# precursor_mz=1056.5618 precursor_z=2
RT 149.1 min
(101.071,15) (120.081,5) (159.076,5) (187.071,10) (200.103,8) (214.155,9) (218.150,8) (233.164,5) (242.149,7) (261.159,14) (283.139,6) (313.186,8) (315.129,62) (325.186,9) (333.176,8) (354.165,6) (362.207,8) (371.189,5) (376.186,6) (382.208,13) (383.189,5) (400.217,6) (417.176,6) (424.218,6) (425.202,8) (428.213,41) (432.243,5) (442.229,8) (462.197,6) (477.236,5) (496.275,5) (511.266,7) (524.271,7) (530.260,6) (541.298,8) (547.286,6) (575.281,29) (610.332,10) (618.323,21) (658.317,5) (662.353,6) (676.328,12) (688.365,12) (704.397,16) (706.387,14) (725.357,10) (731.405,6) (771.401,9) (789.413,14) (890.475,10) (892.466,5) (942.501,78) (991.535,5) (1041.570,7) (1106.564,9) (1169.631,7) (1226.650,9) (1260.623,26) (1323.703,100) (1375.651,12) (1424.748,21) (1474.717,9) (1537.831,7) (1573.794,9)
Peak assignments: 218.15 y2, 333.18 y3, 432.24 y4, 618.32 y5, 731.41 y6, 942.50 y8, 1041.57 y9, 1169.63 y11, 1226.65 y12, 1323.70 y13, 662.35 y13^2, 1424.75 y14, 1537.83 y15, 187.07 b2, 315.13 b3, 428.21 b4, 575.28 b5, 688.37 b6, 789.41 b7, 771.40 b7-H2O, 159.08 a2, 400.22 a4, 547.29 a5, 200.10 int AQ, 214.16 int QI-CO, 233.16 int IF-CO, 242.15 int QI, 261.16 int IF, 283.14 int PGGA, 313.19 int AQI, 325.19 int PNI, 362.21 int FLT, 382.21 int AVPN, 511.27 int PNIW, 610.33 int PNIWV, 725.36 int PNIWVD, 101.07 imm Q, 120.08 imm F
Rank 1: DAQIFLTPGGAVPNIWVDAK (0.99)
Modified residues: none; Error: +1.8 ppm; Matched intensity: 74%; Bond coverage: 15 of 19; Neutral mass: 2111.109 Da; Residues whose order the peaks leave open: D1-A2, G10-A11, P13-N14, A19-K20

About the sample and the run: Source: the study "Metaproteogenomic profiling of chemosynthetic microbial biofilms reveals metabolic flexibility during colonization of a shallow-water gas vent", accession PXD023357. Sample details: organism: microbial mat metagenome (Epsilon- and Gammaproteobacteria); material: filamentous microbial biofilm; setting: shallow-water marine gas vent, about 3 m depth; extract: total protein, Laemmli buffer and urea, in-gel trypsin digest; method: label-free nanoLC-MS/MS, C18, Q Exactive HF, data-dependent acquisition. Protein digestion was performed with trypsin.